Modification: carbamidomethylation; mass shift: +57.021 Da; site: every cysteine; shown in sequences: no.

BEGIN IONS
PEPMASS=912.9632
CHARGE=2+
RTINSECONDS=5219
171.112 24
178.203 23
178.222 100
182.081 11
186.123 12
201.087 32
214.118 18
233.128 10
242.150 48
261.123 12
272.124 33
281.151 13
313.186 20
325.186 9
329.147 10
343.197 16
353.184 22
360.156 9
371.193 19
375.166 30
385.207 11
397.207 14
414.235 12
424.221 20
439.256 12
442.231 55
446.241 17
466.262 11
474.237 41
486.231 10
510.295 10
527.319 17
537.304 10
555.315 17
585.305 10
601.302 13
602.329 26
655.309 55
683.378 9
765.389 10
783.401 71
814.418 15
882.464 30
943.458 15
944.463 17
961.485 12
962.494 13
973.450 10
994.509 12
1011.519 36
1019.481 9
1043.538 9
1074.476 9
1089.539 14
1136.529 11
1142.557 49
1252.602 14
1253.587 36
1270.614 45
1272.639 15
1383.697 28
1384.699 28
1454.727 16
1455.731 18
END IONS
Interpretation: GLAEALQMEVKPYNVY, 99%
Chemical formula: C83H129N19O25S
Monoisotopic mass: 1823.9128 Da
Mass error: -0.5 ppm
Matched intensity: 72%
Bond coverage: 12 of 15
From protein: 3-ketodihydrosphingosine reductase (KDSR, Q06136)
Position in protein: 195-210
Species: Homo sapiens
Cleavage: one end was not made by the enzyme
Annotation:
b2 171.112
y1 182.081
internal-NV-CO 186.123
internal-AE 201.087
internal-NV 214.118
internal-PY-CO 233.128
b3 242.150
internal-PY 261.123
internal-AEA 272.124
y2 281.151
internal-ALQ 313.186
a4 343.197
b4-H2O 353.184
internal-MEV 360.156
b4 371.193
internal-PYN 375.166
internal-LAEA 385.207
a5 414.235
b5-H2O 424.221
b5 442.231
internal-PYNV 474.237
a6 527.319
b6-H2O 537.304
b6 555.315
y5 655.309
b7 683.378
y6 783.401
b8 814.418
y7 882.464
b9 943.458
b9 iso1 944.463
y8 1011.519
y9 1142.557
y10-H2O 1252.602
y10-NH3 1253.587
y10 1270.614
y11 1383.697
y11 iso1 1384.699
y12 1454.727
y12 iso1 1455.731

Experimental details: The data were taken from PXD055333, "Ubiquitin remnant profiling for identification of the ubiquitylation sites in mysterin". The sample was obtained from Homo sapiens. The sample: strain: HEK293T; material: cells; genotype: mysterin wild type overexpression; extract: K-ε-GG ubiquitin remnant peptide enrichment. The proteins underwent trypsin digestion. Recorded with HCD fragmentation (instrument: Orbitrap Fusion Lumos).